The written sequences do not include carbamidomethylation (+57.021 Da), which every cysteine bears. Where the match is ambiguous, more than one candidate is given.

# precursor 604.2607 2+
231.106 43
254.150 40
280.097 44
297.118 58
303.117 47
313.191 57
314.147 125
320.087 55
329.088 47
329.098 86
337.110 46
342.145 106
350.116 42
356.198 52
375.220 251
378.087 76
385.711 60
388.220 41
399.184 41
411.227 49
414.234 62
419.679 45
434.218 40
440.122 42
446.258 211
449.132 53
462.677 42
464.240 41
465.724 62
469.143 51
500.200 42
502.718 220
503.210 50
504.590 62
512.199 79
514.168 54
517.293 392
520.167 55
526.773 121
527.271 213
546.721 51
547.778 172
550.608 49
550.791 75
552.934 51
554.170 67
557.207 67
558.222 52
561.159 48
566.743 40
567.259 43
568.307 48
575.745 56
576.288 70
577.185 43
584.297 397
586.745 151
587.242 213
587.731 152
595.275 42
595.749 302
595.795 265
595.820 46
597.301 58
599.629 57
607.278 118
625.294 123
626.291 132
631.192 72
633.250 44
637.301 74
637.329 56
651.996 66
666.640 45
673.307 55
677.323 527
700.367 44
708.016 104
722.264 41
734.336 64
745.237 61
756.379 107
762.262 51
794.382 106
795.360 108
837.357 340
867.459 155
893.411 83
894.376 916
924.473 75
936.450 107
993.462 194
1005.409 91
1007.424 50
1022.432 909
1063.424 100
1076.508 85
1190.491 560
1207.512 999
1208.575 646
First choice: GQQGCCAALDK (confident)
Calculated mass: 1206.5121 Da
Precursor mass error: -4.4 ppm
Intensity explained: 43%
Bond coverage: 8 of 10
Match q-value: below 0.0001
Taxon: Akkermansia muciniphila
Neutral mass: 1206.507 Da
Order taken from the database: L9-K11
Fragment assignments:
375.220 → y3+ +LDK
446.258 → y4+ +A
517.293 → y5+ +A
677.323 → y6+ +C
837.357 → y7+ +C
894.376 → y8+ +G
1022.432 → y9+ +Q
575.745 → y10++ +Q
314.147 → b3+ +GQQ
762.262 → b7+
1005.409 → y9-NH3+
502.718 → y9-H2O++
503.210 → y9-NH3++
566.743 → y10-H2O++
297.118 → b3-NH3+
514.168 → b5-NH3+
745.237 → b7-NH3+
595.749 → prec-NH3++
1207.512 → prec+
378.087 → int. GCC

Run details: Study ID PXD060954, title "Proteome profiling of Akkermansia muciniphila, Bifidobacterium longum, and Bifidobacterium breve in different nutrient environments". The sample analysed here came from Akkermansia muciniphila ATCC BAA-835. Experimental condition: strain: ATCC BAA-835; treatment: monoculture; medium: BHI base medium; material: cell pellet; time: 24 h. For digestion, trypsin was used. The instrument was timsTOF Pro.